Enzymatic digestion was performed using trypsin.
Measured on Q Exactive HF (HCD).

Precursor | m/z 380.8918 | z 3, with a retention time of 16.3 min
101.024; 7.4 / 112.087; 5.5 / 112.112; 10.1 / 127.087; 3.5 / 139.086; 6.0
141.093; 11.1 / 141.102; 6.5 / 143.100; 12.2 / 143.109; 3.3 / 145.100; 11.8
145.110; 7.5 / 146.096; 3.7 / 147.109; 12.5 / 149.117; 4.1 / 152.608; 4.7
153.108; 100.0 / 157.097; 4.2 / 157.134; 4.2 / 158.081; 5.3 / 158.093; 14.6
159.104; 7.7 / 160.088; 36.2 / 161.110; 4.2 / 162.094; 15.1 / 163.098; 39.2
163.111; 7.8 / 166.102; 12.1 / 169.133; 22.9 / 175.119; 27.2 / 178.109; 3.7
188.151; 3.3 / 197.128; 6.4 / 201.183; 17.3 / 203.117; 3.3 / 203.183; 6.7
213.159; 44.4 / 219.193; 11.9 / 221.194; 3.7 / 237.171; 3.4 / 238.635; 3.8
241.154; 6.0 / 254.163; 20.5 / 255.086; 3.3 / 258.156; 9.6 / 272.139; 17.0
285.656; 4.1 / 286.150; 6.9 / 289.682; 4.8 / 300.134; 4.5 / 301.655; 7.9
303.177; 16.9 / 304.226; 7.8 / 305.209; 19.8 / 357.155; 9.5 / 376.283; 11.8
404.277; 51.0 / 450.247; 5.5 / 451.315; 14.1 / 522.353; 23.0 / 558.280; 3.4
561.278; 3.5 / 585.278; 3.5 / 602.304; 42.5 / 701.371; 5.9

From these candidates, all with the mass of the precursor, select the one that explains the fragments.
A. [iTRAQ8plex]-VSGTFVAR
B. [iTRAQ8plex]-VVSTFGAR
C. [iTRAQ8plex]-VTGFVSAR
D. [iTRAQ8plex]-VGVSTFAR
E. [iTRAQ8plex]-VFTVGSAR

Candidate B. The number of matched b and y ions is 2 for A, 4 for B, 2 for C, 2 for D and 2 for E.

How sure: 95%
Fragment annotation: 112.09 [Imm-R-NH3]; 158.09 [y(1)-NH3]; 175.12 [y(1)]; 286.15 [y(3)-NH3]; 303.18 [y(3)]; 376.28 [a(1)]; 404.28 [b(1)]; 450.25 [y(4)]